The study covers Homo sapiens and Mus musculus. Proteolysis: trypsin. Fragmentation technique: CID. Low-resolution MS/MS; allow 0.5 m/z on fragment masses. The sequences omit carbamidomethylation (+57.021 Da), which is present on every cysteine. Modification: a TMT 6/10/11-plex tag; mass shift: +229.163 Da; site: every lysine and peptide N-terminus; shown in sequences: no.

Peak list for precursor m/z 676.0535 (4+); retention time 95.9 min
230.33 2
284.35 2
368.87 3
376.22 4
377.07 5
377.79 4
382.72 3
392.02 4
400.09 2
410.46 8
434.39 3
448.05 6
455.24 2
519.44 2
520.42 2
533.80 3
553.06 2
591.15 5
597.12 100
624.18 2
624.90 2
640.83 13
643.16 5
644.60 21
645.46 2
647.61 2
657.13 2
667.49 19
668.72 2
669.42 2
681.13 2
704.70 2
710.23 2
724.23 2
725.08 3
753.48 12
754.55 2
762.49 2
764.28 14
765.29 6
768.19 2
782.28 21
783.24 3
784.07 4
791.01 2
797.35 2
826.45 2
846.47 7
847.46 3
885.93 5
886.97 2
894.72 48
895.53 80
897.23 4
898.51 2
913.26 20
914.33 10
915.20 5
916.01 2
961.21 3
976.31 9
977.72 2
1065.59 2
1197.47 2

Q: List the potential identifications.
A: YCAGTMPWGNPGDHHDFEPQR, 99%

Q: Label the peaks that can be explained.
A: {"597.12": "y15^3+", "624.18": "b3", "640.83": "y16^3+", "667.49": "y11^2+", "753.48": "y13^2+", "764.28": "b5-H2O", "765.29": "b5-H2O isotope", "782.28": "b5", "783.24": "b5 isotope", "846.47": "y14^2+", "885.93": "y15-H2O^2+", "894.72": "y15^2+", "913.26": "b6", "914.33": "b6 isotope"}

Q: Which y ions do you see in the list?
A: y11, y13, y14, y15 and y16.